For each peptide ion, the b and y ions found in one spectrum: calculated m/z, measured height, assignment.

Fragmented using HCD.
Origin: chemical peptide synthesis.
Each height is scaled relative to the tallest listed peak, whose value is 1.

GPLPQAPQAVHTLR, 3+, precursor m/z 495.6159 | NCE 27
155.081 0.446 [b2]
175.119 0.044 [y1]
263.658 0.021 [y4²⁺]
268.166 0.178 [b3]
288.203 0.009 [y2]
313.193 0.009 [y5²⁺]
389.251 0.030 [y3]
412.741 0.009 [y7²⁺]
461.267 0.123 [y8²⁺]
493.277 0.023 [b5]
496.785 0.170 [y9²⁺]
526.310 0.091 [y4]
560.815 0.049 [y10²⁺]
564.314 0.019 [b6]
609.341 1.000 [y11²⁺]
625.378 0.026 [y5]
665.883 0.080 [y12²⁺]
921.526 0.120 [y8]
992.564 0.060 [y9]

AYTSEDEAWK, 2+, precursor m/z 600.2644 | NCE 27
147.113 0.084 [y1]
235.108 0.415 [b2]
333.192 0.095 [y2]
336.155 0.109 [b3]
404.229 0.062 [y3]
423.187 0.004 [b4]
432.690 0.020 [y7²⁺]
483.214 0.100 [y8²⁺]
533.272 0.057 [y4]
552.230 0.005 [b5]
564.746 0.038 [y9²⁺]
648.299 0.121 [y5]
777.341 0.182 [y6]
796.300 0.004 [b7]
864.373 0.459 [y7]
867.337 0.008 [b8]
965.421 1.000 [y8]
1053.416 0.003 [b9]
1128.484 0.016 [y9]

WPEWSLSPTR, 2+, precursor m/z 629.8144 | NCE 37
175.119 0.175 [y1]
276.167 0.016 [y2]
284.139 0.074 [b2]
373.219 0.271 [y3]
413.182 0.250 [b3]
423.727 0.005 [y7²⁺]
460.251 0.450 [y4]
536.775 0.072 [y9²⁺]
573.336 0.360 [y5]
599.261 0.006 [b4]
660.367 0.858 [y6]
846.447 1.000 [y7]
975.489 0.568 [y8]
1072.542 0.695 [y9]

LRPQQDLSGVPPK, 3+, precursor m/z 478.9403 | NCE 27
147.113 0.109 [y1]
171.113 0.070 [y3²⁺]
244.166 0.128 [y2]
248.156 0.042 [b4²⁺]
249.158 0.023 [y5²⁺]
270.192 0.233 [b2]
292.674 0.025 [y6²⁺]
312.185 0.080 [b5²⁺]
341.218 1.000 [y3]
369.698 0.202 [b6²⁺]
426.240 0.137 [b7²⁺]
440.287 0.031 [y4]
469.756 0.101 [b8²⁺]
495.304 0.129 [b4]
497.308 0.180 [y5]
583.314 0.111 [y11²⁺]
584.340 0.550 [y6]
596.328 0.014 [b11²⁺]
623.362 0.055 [b5]
697.424 0.097 [y7]
738.389 0.433 [b6]
812.451 0.074 [y8]
851.473 0.062 [b7]
940.510 0.018 [y9]
995.527 0.058 [b9]